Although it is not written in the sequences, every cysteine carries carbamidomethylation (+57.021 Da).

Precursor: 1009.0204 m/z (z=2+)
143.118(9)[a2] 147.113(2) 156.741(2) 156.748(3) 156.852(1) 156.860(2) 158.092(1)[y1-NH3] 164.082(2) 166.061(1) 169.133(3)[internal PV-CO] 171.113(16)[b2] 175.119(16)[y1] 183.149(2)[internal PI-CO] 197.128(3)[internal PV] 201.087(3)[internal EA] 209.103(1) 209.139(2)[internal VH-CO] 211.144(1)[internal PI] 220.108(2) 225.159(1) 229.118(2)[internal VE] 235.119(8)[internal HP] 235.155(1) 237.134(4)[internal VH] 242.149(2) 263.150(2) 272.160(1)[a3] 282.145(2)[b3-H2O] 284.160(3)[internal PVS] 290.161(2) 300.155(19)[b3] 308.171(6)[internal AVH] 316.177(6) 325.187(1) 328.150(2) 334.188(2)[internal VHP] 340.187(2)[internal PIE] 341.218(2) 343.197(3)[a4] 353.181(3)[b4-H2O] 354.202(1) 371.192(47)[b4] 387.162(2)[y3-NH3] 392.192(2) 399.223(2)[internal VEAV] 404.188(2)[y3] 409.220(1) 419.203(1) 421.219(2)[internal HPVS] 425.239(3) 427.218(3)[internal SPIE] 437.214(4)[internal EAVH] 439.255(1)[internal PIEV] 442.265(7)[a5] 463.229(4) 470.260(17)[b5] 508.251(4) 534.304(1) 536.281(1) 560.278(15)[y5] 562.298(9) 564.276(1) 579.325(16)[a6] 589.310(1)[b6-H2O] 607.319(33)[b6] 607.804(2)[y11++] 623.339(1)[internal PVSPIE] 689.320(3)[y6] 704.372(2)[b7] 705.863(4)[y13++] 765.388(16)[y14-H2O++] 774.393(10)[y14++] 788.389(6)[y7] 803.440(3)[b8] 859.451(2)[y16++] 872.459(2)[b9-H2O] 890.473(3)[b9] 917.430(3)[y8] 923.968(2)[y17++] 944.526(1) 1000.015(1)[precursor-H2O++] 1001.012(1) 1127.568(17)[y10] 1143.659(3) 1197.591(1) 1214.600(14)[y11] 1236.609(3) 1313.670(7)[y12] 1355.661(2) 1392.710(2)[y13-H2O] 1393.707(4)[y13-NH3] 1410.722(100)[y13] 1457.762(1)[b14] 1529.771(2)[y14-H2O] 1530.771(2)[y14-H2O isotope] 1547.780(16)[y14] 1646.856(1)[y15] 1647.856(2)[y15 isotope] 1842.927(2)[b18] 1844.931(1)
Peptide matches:
  AVEAVHPVSPIEVEGVNDR - firm, 99%
Modifications: none
Formula: C87H141N25O30
Theoretical neutral mass: 2016.0276 Da
Matched intensity: 86%
Backbone bonds with an ion: 14 of 18
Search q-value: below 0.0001
Precursor neutral mass: 2016.026 Da
Residues the ladder does not order: A1-V2, P10-I11, G15-V16, N17-D18

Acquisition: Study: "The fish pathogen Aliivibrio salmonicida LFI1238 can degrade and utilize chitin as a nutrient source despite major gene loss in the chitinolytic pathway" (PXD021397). Sample from Aliivibrio salmonicida LFI1238. Recorded for this sample: strain: LFI1238; medium: minimal medium with 1% beta-chitin as sole carbon source; time: mid-exponential phase. The digestion used trypsin. Run on Q Exactive, fragmented with HCD.